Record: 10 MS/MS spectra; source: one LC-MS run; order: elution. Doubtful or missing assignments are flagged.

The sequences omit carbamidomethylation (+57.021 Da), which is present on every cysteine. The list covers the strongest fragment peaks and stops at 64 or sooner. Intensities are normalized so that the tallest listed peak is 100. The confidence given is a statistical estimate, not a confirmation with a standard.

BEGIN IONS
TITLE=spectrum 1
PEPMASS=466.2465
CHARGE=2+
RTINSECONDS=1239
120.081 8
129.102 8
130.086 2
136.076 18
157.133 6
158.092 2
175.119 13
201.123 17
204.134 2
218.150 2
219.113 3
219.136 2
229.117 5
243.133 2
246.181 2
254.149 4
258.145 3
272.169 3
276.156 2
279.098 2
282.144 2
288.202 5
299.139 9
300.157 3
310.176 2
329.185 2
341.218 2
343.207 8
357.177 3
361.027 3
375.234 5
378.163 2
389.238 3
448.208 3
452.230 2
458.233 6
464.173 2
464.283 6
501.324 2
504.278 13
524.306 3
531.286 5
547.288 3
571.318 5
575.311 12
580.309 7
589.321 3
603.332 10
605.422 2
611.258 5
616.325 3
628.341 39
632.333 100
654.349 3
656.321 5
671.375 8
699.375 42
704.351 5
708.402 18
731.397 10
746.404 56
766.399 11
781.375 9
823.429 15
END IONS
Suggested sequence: [+27.9949]-ATVGAELSR (high)
Modified residues: formylation on the N-terminus
Monoisotopic mass: 930.4771 Da
Backbone bonds with an ion: 6 of 8
Order taken from the database: A1-T2, L7-S8
Annotated peaks:
175.12 → y1
375.23 → y3
504.28 → y4
575.31 → y5
632.33 → y6
731.40 → y7
300.16 → b3
357.18 → b4
158.09 → y1-NH3
282.14 → b3-H2O
258.15 → internal TVG

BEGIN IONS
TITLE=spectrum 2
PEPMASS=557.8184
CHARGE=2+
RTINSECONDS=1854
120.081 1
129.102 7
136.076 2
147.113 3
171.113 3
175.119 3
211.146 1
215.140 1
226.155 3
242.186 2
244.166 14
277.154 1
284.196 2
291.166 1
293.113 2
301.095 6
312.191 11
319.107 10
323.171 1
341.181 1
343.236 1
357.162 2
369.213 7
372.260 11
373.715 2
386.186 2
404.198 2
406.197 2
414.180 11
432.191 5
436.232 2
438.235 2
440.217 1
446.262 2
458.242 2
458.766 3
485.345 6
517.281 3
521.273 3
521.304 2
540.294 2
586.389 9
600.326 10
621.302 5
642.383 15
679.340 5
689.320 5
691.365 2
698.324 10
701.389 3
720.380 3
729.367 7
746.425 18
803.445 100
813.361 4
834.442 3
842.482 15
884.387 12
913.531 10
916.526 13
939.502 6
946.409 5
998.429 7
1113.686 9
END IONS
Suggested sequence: [+27.9949]-GLLGCTIKPK (high)
Modified residues: formylation on the N-terminus
Monoisotopic mass: 1113.6216 Da
Backbone bonds with an ion: 8 of 9
Order taken from the database: G1-L2
Annotated peaks:
147.11 → y1
244.17 → y2
372.26 → y3
485.35 → y4
586.39 → y5
746.43 → y6
373.72 → y6++
803.45 → y7
916.53 → y8
458.77 → y8++
312.19 → b3
369.21 → b4
129.10 → y1-H2O
226.16 → y2-H2O
171.11 → a2
284.20 → a3
215.14 → internal TI
242.19 → internal IK
301.10 → internal GCT-H2O
319.11 → internal GCT
343.24 → internal TIK
432.19 → internal LGCT

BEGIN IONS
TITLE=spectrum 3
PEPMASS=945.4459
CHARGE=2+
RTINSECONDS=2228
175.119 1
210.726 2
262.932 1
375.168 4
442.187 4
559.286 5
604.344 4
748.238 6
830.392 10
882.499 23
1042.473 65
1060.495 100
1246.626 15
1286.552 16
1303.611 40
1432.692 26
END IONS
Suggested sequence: LASD[-18.0106]AFGSVPDEDAATSVR (very low); alternatively LAS[-18.0106]DAFGSVPDEDAATSVR (very low)
Too few site-determining ions to place the modification firmly.
Annotated peaks (first sequence):
175.12 → y1
604.34 → y6
1060.50 → y10
1303.61 → y13
830.39 → b9
1042.47 → b11
1286.55 → b13
1432.69 → y14-H2O

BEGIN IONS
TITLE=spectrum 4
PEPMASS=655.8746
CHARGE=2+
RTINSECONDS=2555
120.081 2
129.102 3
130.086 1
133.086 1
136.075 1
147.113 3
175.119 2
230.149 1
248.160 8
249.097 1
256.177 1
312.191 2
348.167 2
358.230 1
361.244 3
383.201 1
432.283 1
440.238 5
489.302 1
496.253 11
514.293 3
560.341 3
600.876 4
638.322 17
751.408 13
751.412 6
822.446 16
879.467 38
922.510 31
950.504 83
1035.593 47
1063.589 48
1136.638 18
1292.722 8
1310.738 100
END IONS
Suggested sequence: [+27.9949]-RVPDAALAGALTK (low)
Annotated peaks:
147.11 → y1
248.16 → y2
361.24 → y3
432.28 → y4
489.30 → y5
560.34 → y6
514.29 → y11++
496.25 → b4
638.32 → b6
751.41 → b7
822.45 → b8
879.47 → b9
440.24 → b9++
950.50 → b10
1063.59 → b11
129.10 → y1-H2O
130.09 → y1-NH3
230.15 → y2-H2O
256.18 → a2
922.51 → a10
1035.59 → a11
1310.74 → parent

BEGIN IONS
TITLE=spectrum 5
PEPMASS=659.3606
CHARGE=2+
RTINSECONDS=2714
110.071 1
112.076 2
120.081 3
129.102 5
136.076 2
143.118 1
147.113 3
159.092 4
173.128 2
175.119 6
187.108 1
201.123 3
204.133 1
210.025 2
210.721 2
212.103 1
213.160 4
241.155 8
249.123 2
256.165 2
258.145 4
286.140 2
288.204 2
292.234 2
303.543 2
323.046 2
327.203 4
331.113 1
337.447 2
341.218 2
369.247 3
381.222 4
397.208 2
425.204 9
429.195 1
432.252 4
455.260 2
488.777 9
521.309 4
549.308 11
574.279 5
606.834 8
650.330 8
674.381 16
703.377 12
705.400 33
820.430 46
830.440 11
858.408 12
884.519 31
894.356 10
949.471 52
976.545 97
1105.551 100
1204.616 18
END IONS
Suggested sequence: IVK[+27.9949]EDGVGGLFR (moderate); alternatively [+27.9949]-IVKEDGVGGLFR (very low)
Too few site-determining ions to place the modification firmly.
Annotated peaks (first sequence):
175.12 → y1
549.31 → y5
705.40 → y7
820.43 → y8
949.47 → y9
1105.55 → y10
1204.62 → y11
213.16 → b2
369.25 → b3
256.17 → internal VK[+27.9949]
258.15 → internal K[+27.9949]E-CO
286.14 → internal K[+27.9949]E
327.20 → internal VGGL
120.08 → F immonium

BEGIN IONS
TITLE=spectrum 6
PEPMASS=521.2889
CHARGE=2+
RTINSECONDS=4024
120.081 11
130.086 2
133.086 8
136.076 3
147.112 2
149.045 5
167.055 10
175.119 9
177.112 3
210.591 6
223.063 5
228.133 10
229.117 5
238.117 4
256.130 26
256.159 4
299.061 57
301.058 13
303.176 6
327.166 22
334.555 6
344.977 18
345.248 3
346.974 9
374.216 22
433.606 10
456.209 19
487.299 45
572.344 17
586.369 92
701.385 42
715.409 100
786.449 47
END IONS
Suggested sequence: [+27.9949]-NLAEVIAAGR (high)
Modified residues: formylation on the N-terminus
Monoisotopic mass: 1040.5615 Da
Backbone bonds with an ion: 7 of 9
Order taken from the database: N1-L2, A8-G9
Annotated peaks:
175.12 → y1
303.18 → y3
374.22 → y4
487.30 → y5
586.37 → y6
715.41 → y7
786.45 → y8
256.13 → b2
327.17 → b3
456.21 → b4
238.12 → b2-H2O
228.13 → a2
229.12 → internal EV

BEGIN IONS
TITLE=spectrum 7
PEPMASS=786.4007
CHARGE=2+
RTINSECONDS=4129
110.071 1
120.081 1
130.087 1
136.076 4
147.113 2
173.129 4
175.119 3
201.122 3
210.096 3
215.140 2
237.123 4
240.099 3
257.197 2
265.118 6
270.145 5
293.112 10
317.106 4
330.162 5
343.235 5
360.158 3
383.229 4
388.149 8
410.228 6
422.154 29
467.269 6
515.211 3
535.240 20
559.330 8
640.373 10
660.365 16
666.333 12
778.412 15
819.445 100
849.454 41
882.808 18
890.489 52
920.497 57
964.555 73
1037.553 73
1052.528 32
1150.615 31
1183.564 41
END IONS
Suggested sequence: [+27.9949]-TYEIFAPFKGTGGR (very low)
Annotated peaks:
175.12 → y1
819.45 → y8
410.23 → y8++
890.49 → y9
1037.55 → y10
1150.62 → y11
293.11 → b2
422.15 → b3
535.24 → b4
265.12 → a2
120.08 → F immonium
136.08 → Y immonium

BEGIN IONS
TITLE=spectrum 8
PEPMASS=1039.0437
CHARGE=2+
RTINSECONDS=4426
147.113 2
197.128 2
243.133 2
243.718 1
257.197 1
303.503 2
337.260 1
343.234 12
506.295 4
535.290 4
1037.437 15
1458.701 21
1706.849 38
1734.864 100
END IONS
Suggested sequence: [+27.9949]-TLTPSQFCRPLEIYPVK (very low)
Annotated peaks:
147.11 → y1
343.23 → y3
506.30 → y4
243.13 → b2
1458.70 → b12
1734.86 → b14
1706.85 → a14
197.13 → internal PV

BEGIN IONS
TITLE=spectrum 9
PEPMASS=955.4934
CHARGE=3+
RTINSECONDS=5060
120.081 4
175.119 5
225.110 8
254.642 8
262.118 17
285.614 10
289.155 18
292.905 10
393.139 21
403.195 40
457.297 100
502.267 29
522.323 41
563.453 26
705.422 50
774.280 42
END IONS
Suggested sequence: [+27.9949]-IFNVLGEPVDNM[+15.9949]GNVKVEETLPIHR (low)
Annotated peaks:
175.12 → y1
522.32 → y4
289.16 → b2
403.20 → b3
502.27 → b4
120.08 → F immonium

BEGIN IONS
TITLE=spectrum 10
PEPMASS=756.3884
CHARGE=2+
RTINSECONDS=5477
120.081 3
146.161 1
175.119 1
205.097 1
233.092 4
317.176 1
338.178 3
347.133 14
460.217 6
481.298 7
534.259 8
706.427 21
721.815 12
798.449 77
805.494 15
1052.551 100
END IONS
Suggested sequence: [+27.9949]-GFNISCVGIVVYR (high)
Modified residues: formylation on the N-terminus
Monoisotopic mass: 1510.7602 Da
Backbone bonds with an ion: 7 of 12
Order taken from the database: G1-F2, S5-C6, G8-V11
Annotated peaks:
175.12 → y1
338.18 → y2
706.43 → y6
805.49 → y7
1052.55 → y9
233.09 → b2
347.13 → b3
460.22 → b4
205.10 → a2
120.08 → F immonium

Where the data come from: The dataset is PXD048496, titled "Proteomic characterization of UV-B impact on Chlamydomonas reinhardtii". organism=Chlamydomonas reinhardtii. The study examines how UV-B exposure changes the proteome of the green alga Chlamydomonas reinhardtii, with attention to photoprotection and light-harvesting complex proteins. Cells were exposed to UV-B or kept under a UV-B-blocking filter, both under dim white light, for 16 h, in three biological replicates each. The sample: material: cells, membrane-enriched pellet; treatment: UV-B; time: 16 h; medium: High Salt Medium. The protease here was trypsin. Measured on Q Exactive HF.